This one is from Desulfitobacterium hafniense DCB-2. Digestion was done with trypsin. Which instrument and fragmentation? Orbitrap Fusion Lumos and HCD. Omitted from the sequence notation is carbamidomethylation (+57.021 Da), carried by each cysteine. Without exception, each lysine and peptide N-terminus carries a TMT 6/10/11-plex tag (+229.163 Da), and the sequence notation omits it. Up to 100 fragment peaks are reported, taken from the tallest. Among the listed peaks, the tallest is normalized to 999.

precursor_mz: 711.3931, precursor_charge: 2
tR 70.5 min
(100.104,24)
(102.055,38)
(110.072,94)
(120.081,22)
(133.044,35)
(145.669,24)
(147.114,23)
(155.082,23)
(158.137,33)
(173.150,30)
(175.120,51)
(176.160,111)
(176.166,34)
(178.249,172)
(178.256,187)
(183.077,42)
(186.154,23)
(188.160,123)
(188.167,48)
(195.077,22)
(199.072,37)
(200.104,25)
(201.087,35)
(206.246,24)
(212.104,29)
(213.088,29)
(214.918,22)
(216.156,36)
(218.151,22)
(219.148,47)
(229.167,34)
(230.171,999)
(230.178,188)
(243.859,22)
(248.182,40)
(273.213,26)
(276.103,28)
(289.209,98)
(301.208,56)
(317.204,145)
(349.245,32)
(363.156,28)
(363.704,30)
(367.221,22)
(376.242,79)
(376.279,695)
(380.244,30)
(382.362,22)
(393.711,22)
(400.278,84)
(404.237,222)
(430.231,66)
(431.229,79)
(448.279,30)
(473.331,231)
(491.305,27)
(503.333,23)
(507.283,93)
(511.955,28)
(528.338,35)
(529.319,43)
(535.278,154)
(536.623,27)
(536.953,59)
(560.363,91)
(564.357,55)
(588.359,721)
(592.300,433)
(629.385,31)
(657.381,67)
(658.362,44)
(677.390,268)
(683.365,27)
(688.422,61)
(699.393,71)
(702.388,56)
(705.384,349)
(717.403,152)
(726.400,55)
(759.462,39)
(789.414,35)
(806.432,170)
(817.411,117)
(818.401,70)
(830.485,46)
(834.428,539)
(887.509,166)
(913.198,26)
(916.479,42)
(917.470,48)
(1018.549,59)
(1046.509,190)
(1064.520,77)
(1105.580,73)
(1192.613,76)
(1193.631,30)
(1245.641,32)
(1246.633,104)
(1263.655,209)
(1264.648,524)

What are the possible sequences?
SSMGLEPDK 99%

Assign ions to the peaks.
[(376.279, "y1"), (491.305, "y2"), (588.359, "y3"), (717.403, "y4"), (830.485, "y5"), (887.509, "y6"), (1018.549, "y7"), (1105.580, "y8"), (317.204, "b1"), (404.237, "b2"), (535.278, "b3"), (592.300, "b4"), (705.384, "b5"), (834.428, "b6"), (1046.509, "b8"), (699.393, "y4-H2O"), (289.209, "a1"), (376.242, "a2"), (507.283, "a3"), (677.390, "a5"), (806.432, "a6"), (702.388, "parent-H2O²⁺"), (213.088, "int. PD"), (276.103, "int. SMG"), (102.055, "imm E"), (230.171, "tag ion")]

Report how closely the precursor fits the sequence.
Since the calculated m/z is 711.3892, the error works out to +5.5 ppm.

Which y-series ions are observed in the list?
y1, y2, y3, y4, y5, y6, y7 and y8.

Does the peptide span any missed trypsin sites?
There are none.

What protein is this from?
4Fe-4S ferredoxin iron-sulfur binding domain protein (Dhaf_3746, B8FRK2), residues 39 to 47.